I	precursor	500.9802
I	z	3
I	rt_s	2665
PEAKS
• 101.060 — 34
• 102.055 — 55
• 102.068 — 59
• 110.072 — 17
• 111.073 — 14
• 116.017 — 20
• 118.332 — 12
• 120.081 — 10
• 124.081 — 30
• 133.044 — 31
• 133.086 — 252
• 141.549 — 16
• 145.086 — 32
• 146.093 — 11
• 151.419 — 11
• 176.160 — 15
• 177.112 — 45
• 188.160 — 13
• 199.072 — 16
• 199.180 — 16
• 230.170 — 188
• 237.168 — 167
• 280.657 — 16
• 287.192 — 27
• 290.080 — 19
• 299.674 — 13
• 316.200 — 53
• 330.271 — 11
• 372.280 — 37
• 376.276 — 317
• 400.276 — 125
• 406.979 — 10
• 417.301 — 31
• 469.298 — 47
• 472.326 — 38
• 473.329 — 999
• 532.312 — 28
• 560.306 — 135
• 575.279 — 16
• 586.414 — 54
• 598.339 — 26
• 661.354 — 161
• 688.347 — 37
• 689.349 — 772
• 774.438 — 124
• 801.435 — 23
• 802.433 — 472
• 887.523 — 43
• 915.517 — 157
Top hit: (tmt)-GIC(cam)ELLIPK(tmt)
Conf.: very high
Calculated monoisotopic mass: 1499.9151 Da | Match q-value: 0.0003 | Protein match: Myomesin-2 (MYOM2, P54296) | Order not fixed by the main ion series: none
Peak annotations: y2 473.329, b4 689.349, b5 802.433, y1 376.276, intact tag 230.170, y2^2 237.168, a4 661.354, b6 915.517, b3 560.306, b2 400.276, a5 774.438, immonium E 102.055, y3 586.414, a6 887.523, a2 372.280, immonium C(cam) 133.044, a3 532.312, b1 287.192, C(cam)E internal 290.080

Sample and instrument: Sample origin: Homo sapiens. Conditions of this sample: run type: fraction series; material: synovial tissue; mixed groups: rheumatoid arthritis pools and osteoarthritis pools; extract: high pH reversed-phase peptide fraction. Proteolysis: trypsin. The measurements used Q Exactive as the mass spectrometer and HCD for fragmentation.